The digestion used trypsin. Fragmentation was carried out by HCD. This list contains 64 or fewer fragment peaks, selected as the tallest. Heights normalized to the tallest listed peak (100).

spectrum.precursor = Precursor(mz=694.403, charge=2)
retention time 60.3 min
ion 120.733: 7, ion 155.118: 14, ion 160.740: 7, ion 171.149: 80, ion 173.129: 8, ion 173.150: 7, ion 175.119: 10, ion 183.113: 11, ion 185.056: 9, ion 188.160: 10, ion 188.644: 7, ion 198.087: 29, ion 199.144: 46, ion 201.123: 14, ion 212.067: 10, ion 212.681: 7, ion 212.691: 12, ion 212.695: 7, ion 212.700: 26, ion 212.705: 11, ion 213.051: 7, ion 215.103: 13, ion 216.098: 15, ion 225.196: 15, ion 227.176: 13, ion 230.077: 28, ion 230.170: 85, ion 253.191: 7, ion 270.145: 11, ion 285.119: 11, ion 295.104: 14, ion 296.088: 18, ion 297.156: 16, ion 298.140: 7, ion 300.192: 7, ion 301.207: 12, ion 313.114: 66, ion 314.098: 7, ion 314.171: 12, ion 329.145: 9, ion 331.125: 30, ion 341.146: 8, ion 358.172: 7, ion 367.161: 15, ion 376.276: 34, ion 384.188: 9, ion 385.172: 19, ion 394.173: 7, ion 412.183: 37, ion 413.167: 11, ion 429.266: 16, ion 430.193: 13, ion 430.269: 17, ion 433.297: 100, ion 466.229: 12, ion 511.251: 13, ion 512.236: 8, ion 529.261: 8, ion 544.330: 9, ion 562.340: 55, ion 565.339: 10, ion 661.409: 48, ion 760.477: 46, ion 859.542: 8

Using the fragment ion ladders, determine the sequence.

Precursor record: m/z 694.403 | charge 2+ | neutral mass 1386.791 Da.

Starting from water plus a proton (19.018), the y series reads from the C-terminus:
y1 376.276: +357.258 = K(+229.16)
y2 433.297: +57.021 = G
y3 562.340: +129.043 = E
y4 661.409: +99.069 = V
y5 760.477: +99.068 = V
y6 859.542: +99.065 = V
Between the last y ion and the whole peptide (MH+): 528.26 = an open gap

Starting from a proton (1.007), the b series reads from the N-terminus:
b2 199.144: +198.137 = maybe V + V
b3 314.171: +115.027 = D
b5 529.261: +215.090 = a gap, perhaps N + T, or Q + S

Putting the steps together: <gap 198.137>D<gap 215.090>VVVEGK(tmt). This is not a full sequence.

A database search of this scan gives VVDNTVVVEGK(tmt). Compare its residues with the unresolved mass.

198.137 Da is VV, whose residues add up to 198.137.
215.090 Da is NT, whose residues add up to 215.091.
Calculated mass 1386.792 Da; observed 1386.791 Da.

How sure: 0.99
Ions assigned: 376.276 -> y1 | 433.297 -> y2 | 562.340 -> y3 | 661.409 -> y4 | 760.477 -> y5 | 859.542 -> y6 | 199.144 -> b2 | 314.171 -> b3 | 529.261 -> b5 | 544.330 -> y3-H2O | 511.251 -> b5-H2O | 512.236 -> b5-NH3 | 171.149 -> a2 | 300.192 -> int. TVV | 313.114 -> int. DNT-H2O | 329.145 -> int. VDN | 331.125 -> int. DNT | 430.193 -> int. VDNT | 230.170 -> whole tag